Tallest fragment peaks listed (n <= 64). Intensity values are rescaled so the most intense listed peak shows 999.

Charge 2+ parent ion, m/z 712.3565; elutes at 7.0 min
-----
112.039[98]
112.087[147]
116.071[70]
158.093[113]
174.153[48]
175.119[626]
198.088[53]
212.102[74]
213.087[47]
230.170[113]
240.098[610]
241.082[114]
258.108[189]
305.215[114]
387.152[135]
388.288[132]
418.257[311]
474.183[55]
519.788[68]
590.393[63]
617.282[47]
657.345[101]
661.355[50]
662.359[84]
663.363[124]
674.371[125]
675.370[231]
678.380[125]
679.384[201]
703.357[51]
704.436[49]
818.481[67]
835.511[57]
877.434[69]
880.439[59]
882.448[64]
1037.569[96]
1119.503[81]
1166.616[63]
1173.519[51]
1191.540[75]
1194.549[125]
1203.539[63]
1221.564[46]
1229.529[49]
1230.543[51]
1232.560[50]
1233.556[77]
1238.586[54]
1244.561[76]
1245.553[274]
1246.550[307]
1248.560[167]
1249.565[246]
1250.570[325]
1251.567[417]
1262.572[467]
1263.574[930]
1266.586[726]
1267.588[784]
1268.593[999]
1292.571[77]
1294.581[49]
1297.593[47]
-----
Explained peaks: 112.087: imm. R-NH3, 158.093: y1-NH3+, 175.119: y1+, 240.098: b2-H2O+, 241.082: b2-NH3+, 258.108: b2+, 305.215: intact tag, 387.152: b3+, 418.257: y4++, 474.183: b4+, 590.393: y2-NH3+, 703.357: precursor-H2O++, 704.436: y3-NH3+, 818.481: y4-NH3+, 835.511: y4+, 1037.569: y6+, 1166.616: y7+, 1232.560: b8-NH3+
Peptide: [+42.0106]-SQESDNNK[+304.2071]R, probability 99%
Modifications: acetylation on the N-terminus and a TMTpro tag on K8; Monoisotopic mass: 1422.7024 Da; Error: -2.8 ppm; Intensity explained: 25%; Cleavages seen: 5 of 8; Organism: Homo sapiens; Order taken from the database: S1-Q2, N6-K8

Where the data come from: The sample was sourced from Homo sapiens. Sample details: strain: LNCaP; material: nuclear lysate. Proteolysis was carried out with trypsin. Data were collected with HCD fragmentation on Orbitrap Exploris 480.